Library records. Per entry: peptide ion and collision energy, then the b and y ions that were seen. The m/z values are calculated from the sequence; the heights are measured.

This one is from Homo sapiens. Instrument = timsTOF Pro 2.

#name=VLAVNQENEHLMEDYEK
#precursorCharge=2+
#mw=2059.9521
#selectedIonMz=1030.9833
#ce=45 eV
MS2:
mz: 814.33, int: 999 [y6]
mz: 497.31, int: 880 [b5]
mz: 997.49, int: 782 [b9]
mz: 625.37, int: 755 [b6]
mz: 1134.55, int: 601 [b10]
mz: 554.25, int: 566 [y4]
mz: 683.29, int: 538 [y5]
mz: 439.22, int: 405 [y3]
mz: 1436.60, int: 335 [y11]

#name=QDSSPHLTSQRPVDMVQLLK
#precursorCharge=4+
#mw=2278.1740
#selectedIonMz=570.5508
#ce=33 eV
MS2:
mz: 814.46, int: 999 [y14 2+]
mz: 599.85, int: 688 [y10 2+]
mz: 331.12, int: 584 [b3]
mz: 707.40, int: 503 [y12 2+]
mz: 757.92, int: 490 [y13 2+]
mz: 373.28, int: 453 [y3]
mz: 882.99, int: 447 [y15 2+]
mz: 244.09, int: 420 [b2]
mz: 731.45, int: 415 [y6]
mz: 953.96, int: 370 [b17 2+]
mz: 889.93, int: 327 [b16 2+]
mz: 501.34, int: 311 [y4]
mz: 600.41, int: 300 [y5]
mz: 1010.50, int: 276 [b18 2+]
mz: 260.20, int: 27 [y2]

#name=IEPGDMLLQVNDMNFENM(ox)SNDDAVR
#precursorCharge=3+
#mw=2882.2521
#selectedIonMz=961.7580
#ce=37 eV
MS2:
mz: 1007.92, int: 999 [y17 2+]
mz: 462.20, int: 950 [y8 2+]
mz: 714.30, int: 871 [y12 2+]
mz: 869.44, int: 844 [b8]
mz: 779.82, int: 840 [y13 2+]
mz: 657.27, int: 813 [y11 2+]
mz: 756.36, int: 809 [b7]
mz: 1064.46, int: 800 [y18 2+]
mz: 243.13, int: 756 [b2]
mz: 274.19, int: 707 [y2]
mz: 894.35, int: 707 [y15 2+]
mz: 460.25, int: 690 [y4]
mz: 519.22, int: 681 [y9 2+]
mz: 923.39, int: 645 [y8]
mz: 943.89, int: 570 [y16 2+]
mz: 689.32, int: 548 [y6]
mz: 575.28, int: 526 [y5]
mz: 1166.47, int: 521 [y10]
mz: 1321.07, int: 473 [y23 2+]
mz: 1037.43, int: 469 [y9]
mz: 776.35, int: 455 [y7]
mz: 997.50, int: 455 [b9]
mz: 1427.59, int: 340 [y12]
mz: 1313.54, int: 327 [y11]
mz: 1096.57, int: 261 [b10]

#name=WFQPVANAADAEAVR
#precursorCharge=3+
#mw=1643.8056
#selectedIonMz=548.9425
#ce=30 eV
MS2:
mz: 545.30, int: 999 [y5]
mz: 660.33, int: 821 [y6]
mz: 731.37, int: 695 [y7]
mz: 334.15, int: 634 [b2]
mz: 916.45, int: 501 [y9]
mz: 592.31, int: 498 [y12 2+]
mz: 559.27, int: 437 [b4]
mz: 729.37, int: 398 [b6]
mz: 914.45, int: 398 [b8]
mz: 462.21, int: 375 [b3]
mz: 658.33, int: 349 [b5]
mz: 474.27, int: 330 [y4]
mz: 802.41, int: 291 [y8]
mz: 987.49, int: 230 [y10]
mz: 345.22, int: 171 [y3]
mz: 843.41, int: 158 [b7]

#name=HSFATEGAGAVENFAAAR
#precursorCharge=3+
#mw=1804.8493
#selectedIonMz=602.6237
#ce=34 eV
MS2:
mz: 649.34, int: 999 [y6]
mz: 778.38, int: 871 [y7]
mz: 465.21, int: 464 [b10 2+]
mz: 538.78, int: 408 [y11 2+]
mz: 858.37, int: 392 [b9]
mz: 730.32, int: 351 [b7]
mz: 317.19, int: 328 [y3]
mz: 535.30, int: 301 [y5]
mz: 246.16, int: 290 [y2]
mz: 401.18, int: 280 [b8 2+]
mz: 372.17, int: 264 [b3]
mz: 443.20, int: 263 [b4]
mz: 1133.57, int: 263 [y12]
mz: 325.17, int: 255 [y6 2+]
mz: 709.82, int: 235 [b14 2+]
mz: 544.25, int: 229 [b5]
mz: 801.35, int: 226 [b8]
mz: 673.29, int: 224 [b6]
mz: 388.23, int: 215 [y4]
mz: 514.74, int: 213 [b11 2+]
mz: 636.29, int: 210 [b13 2+]
mz: 365.66, int: 195 [b7 2+]
mz: 503.26, int: 195 [y10 2+]
mz: 929.41, int: 190 [b10]
mz: 1005.51, int: 186 [y10]
mz: 1076.55, int: 155 [y11]
mz: 816.38, int: 152 [b17 2+]
mz: 877.45, int: 139 [y8]
mz: 948.49, int: 133 [y9]
mz: 1028.48, int: 91 [b11]

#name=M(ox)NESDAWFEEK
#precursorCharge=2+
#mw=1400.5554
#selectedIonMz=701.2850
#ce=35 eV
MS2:
mz: 738.35, int: 999 [y5]
mz: 593.19, int: 934 [b5]
mz: 262.09, int: 927 [b2]
mz: 1011.44, int: 666 [y8]
mz: 552.27, int: 627 [y4]
mz: 391.13, int: 509 [b3]
mz: 1140.48, int: 418 [y9]
mz: 1254.53, int: 359 [y10]
mz: 405.20, int: 65 [y3]

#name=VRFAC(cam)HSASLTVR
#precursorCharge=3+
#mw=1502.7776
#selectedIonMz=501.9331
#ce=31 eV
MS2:
mz: 575.35, int: 999 [y5]
mz: 237.64, int: 841 [b4 2+]
mz: 646.39, int: 696 [y6]
mz: 665.34, int: 662 [b12 2+]
mz: 429.71, int: 486 [b7 2+]
mz: 733.42, int: 480 [y7]
mz: 474.28, int: 473 [b4]
mz: 488.32, int: 473 [y4]
mz: 634.31, int: 436 [b5]
mz: 465.22, int: 408 [b8 2+]
mz: 375.24, int: 368 [y3]
mz: 565.28, int: 350 [b10 2+]
mz: 403.25, int: 346 [b3]
mz: 386.19, int: 303 [b6 2+]
mz: 929.44, int: 235 [b8]
mz: 274.19, int: 220 [y2]
mz: 615.81, int: 167 [b11 2+]

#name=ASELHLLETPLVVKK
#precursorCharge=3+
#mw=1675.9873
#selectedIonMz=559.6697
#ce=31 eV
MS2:
mz: 473.34, int: 999 [y4]
mz: 342.24, int: 757 [y6 2+]
mz: 538.26, int: 585 [b5]
mz: 374.28, int: 581 [y3]
mz: 683.48, int: 532 [y6]
mz: 994.52, int: 482 [b9]
mz: 803.48, int: 446 [y14 2+]
mz: 893.47, int: 425 [b8]
mz: 651.35, int: 378 [b6]
mz: 784.53, int: 346 [y7]
mz: 913.57, int: 221 [y8]
mz: 764.43, int: 200 [b7]
mz: 497.76, int: 168 [b9 2+]
mz: 638.90, int: 103 [y11 2+]

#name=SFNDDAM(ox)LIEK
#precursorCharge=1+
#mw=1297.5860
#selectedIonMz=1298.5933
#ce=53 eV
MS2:
mz: 720.40, int: 999 [y6]
mz: 649.36, int: 425 [y5]
mz: 650.24, int: 391 [b6]
mz: 910.36, int: 374 [b8]
mz: 797.28, int: 364 [b7]
mz: 835.42, int: 340 [y7]
mz: 502.32, int: 282 [y4]
mz: 1023.45, int: 217 [b9]

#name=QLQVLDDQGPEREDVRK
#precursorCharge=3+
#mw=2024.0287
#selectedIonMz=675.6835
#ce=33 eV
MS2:
mz: 892.45, int: 999 [y15 2+]
mz: 697.39, int: 910 [b6]
mz: 370.21, int: 711 [b3]
mz: 664.83, int: 686 [y11 2+]
mz: 722.34, int: 646 [y12 2+]
mz: 778.89, int: 621 [y13 2+]
mz: 828.42, int: 606 [y14 2+]
mz: 402.28, int: 577 [y3]
mz: 948.99, int: 542 [y16 2+]
mz: 514.78, int: 109 [y8 2+]

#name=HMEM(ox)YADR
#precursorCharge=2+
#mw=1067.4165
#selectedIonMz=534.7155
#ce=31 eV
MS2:
mz: 269.11, int: 999 [b2]
mz: 800.32, int: 912 [y6]
mz: 931.36, int: 907 [y7]
mz: 398.15, int: 771 [b3]
mz: 671.28, int: 771 [y5]
mz: 894.31, int: 673 [b7]
mz: 545.18, int: 592 [b4]
mz: 524.25, int: 483 [y4]